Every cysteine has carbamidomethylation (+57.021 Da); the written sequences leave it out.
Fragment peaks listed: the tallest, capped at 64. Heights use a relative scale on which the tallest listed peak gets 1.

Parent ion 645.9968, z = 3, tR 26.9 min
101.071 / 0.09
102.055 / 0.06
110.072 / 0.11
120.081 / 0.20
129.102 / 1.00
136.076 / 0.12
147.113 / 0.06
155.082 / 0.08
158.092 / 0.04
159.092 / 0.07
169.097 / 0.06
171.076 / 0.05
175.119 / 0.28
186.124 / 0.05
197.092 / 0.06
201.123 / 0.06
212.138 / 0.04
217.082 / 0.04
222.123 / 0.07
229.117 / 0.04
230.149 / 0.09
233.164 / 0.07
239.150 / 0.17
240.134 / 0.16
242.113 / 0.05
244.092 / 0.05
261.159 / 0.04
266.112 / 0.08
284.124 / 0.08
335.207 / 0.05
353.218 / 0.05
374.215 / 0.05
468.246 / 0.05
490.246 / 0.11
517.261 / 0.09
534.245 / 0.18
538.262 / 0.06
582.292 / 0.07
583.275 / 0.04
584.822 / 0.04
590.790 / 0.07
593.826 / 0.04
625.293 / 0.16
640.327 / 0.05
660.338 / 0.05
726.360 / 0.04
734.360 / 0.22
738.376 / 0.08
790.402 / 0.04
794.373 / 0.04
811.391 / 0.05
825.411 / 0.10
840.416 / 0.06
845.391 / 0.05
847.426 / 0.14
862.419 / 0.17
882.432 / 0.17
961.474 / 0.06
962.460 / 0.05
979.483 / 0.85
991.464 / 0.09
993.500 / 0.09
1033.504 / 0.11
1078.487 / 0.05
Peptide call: QKLDDQTKPGSLSFSER [0.99]
PTMs: none | Calculated monoisotopic mass: 1934.9698 Da | Protein: Runt-related transcription factor 1 (RUNX1, Q01196) | Species: Homo sapiens | Observed mass: 1934.969 Da | Stretches of unproven order: Q1-K2, L3-D4, D5-K8, F14-E16
Labelled peaks:
y1	175.119
y4	538.262
y5	625.293
y6	738.376
y7	825.411
y8	882.432
y9	979.483
y9^2	490.246
y13^2	726.360
y15^2	840.416
y1-NH3	158.092
y9-H2O	961.474
y9-NH3	962.460
y12-NH3^2	660.338
b2-H2O	239.150
b2-NH3	240.134
b2-H2O^2	120.081
b3-NH3	353.218
b4-NH3	468.246
b5-H2O	582.292
b5-NH3	583.275
b7-H2O	811.391
a1	101.071
p-NH3^3	640.327
int(PG)	155.082
int(SL)	201.123
int(TK-H2O)	212.138
int(SE)	217.082
int(LD)	229.117
int(TK)	230.149
int(PGS)	242.113
int(DQ)	244.092
immonium E	102.055

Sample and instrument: Sample from Homo sapiens. The sample: material: peripheral blood mononuclear cells; treatment: untreated control; extract: nuclear proteins; method: Q Exactive LC-MS/MS. Protein digestion was performed with trypsin. Fragmentation type: HCD.